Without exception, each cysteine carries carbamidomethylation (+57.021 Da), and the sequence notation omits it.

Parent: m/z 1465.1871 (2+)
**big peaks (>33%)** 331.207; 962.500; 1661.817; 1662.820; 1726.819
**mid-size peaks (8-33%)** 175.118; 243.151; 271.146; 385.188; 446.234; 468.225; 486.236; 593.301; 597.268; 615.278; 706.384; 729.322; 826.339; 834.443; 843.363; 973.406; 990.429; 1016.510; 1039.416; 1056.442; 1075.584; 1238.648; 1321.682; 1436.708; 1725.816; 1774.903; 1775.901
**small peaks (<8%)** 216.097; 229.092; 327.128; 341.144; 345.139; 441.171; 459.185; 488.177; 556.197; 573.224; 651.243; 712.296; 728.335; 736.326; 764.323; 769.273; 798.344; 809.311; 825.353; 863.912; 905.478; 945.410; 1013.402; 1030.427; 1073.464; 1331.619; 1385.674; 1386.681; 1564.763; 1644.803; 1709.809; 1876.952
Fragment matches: y1 175.12, int. NT 216.10, int. NN 229.09, a2 243.15, b2 271.15, int. NTE-H2O 327.13, y3 331.21, int. PGAD 341.14, int. NTE 345.14, b3 385.19, y4 446.23, int. NTEN 459.19, b4-H2O 468.23, b4 486.24, int. PGADM(ox) 488.18, y5 593.30, b5-H2O 597.27, b5 615.28, int. PGADM(ox)Y 651.24, y6 706.38, b6-NH3 712.30, b6 729.32, b7-H2O 825.35, b7-NH3 826.34, y7 834.44, b7 843.36, y8 905.48, y9 962.50, b8-NH3 973.41, b8 990.43, b9-H2O 1073.46, y10 1075.58, y11 1238.65, y12-CH4SO 1321.68, y12 1385.67, y12 M+1 1386.68, y13-CH4SO 1436.71, y15-CH4SO 1564.76, y16-CH4SO 1661.82, y16-CH4SO M+1 1662.82, y16 1725.82, y16 M+1 1726.82, y17-CH4SO 1774.90, y17-CH4SO M+1 1775.90
Best hit: (+26)-LMNTENNFTLPGADM(ox)YLGAQLFDGVR
How sure: 0.85
Other candidates: something unlisted, probability 0.15
Share of listed intensity explained: 86% | Cleavages seen: 19 of 25 | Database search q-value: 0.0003 | From protein: Porin (Fjoh_1779, A5FJ03) | Location: 97-122 | Measured neutral mass: 2928.360 Da | Residues the ladder does not order: L1-M2, T9-L10, P11-D14, G24-V25

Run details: Sample source (organism): Flavobacterium johnsoniae UW101. Recorded for this sample: strain: UW101; material: soluble fraction; extract: SDS-PAGE gel bands, trypsin digest. The peptides result from digestion with trypsin. Instrument for these spectra: Orbitrap Fusion Lumos.